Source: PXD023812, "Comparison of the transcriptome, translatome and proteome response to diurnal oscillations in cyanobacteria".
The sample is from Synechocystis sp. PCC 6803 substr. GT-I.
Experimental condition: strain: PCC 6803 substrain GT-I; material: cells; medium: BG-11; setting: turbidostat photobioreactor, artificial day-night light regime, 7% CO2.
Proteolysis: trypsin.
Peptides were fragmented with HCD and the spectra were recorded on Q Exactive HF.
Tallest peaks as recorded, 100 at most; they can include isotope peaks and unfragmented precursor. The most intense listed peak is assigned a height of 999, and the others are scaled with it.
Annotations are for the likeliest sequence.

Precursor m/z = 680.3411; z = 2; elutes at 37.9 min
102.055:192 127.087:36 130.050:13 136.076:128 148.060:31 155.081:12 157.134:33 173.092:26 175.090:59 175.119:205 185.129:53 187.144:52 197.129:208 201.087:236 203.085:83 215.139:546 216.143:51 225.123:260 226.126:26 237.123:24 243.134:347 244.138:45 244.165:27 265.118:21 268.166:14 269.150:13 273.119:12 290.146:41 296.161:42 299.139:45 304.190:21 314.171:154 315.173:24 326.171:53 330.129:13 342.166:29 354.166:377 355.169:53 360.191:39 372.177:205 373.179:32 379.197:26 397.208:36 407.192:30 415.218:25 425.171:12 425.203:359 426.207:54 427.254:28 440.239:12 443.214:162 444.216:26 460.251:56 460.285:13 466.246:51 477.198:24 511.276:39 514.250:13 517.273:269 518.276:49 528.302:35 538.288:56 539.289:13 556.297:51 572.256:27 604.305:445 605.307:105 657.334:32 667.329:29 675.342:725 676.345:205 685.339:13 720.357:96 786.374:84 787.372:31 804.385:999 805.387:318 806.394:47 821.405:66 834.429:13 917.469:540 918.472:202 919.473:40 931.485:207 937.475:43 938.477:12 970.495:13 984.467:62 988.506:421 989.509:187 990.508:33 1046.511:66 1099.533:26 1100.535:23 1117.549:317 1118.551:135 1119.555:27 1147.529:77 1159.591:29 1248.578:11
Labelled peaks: y(1) +R (175.12) | y(2) +D (290.15) | y(4) +GI (460.25) | y(5) +G (517.27) | y(6) +S (604.31) | y(7) +A (675.34) | y(8) +E (804.39) | y(9) +L (917.47) | y(10) +A (988.51) | y(11) +E (1117.55) | b(2) +EL (243.13) | b(3) +E (372.18) | b(4) +A (443.21) | b(5) +L (556.30) | b(6) +E (685.34) | y(2)-NH3 (273.12) | y(7)-H2O (657.33) | y(8)-H2O (786.37) | y(10)-H2O (970.50) | y(11)-H2O (1099.53) | b(2)-H2O (225.12) | b(3)-H2O (354.17) | b(4)-H2O (425.20) | b(5)-H2O (538.29) | b(6)-H2O (667.33) | a(1) (102.06) | a(2) (215.14) | a(4) (415.22) | a(5) (528.30) | int. AL-CO (157.13) | int. EA-CO (173.09) | int. AL (185.13) | int. EA (201.09) | int. LEA-H2O (296.16) | int. LEA (314.17) | int. LEAL (427.25) | a(2) iso1 (216.14) | b(2)-H2O iso1 (226.13) | b(2) iso1 (244.14) | int. LEA iso1 (315.17) | b(3)-H2O iso1 (355.17) | b(3) iso1 (373.18) | b(4)-H2O iso1 (426.21) | b(4) iso1 (444.22) | y(5) iso1 (518.28) | b(5)-H2O iso1 (539.29) | y(6) iso1 (605.31) | y(7) iso1 (676.35) | y(8)-H2O iso1 (787.37) | y(8) iso1 (805.39) | y(8) iso2 (806.39) | y(9) iso1 (918.47) | y(9) iso2 (919.47) | y(10) iso1 (989.51) | y(10) iso2 (990.51) | y(11)-H2O iso1 (1100.54) | y(11) iso1 (1118.55) | y(11) iso2 (1119.56)
Top candidate: ELEALEASGGIDR
Match confidence: confident
PTMs: none; Protein: Small ribosomal subunit protein uS2 (rpsB, P74071); Residues: 116-128; Residues the ladder does not order: E1-L2, G10-I11
Looks chimeric with: LTYYTPDYTPK (2+), giving y(2) (244.17) | y(6) (720.36) | y(7) (821.41) | y(8) (984.47) | y(9) (1147.53) | y(10) (1248.58)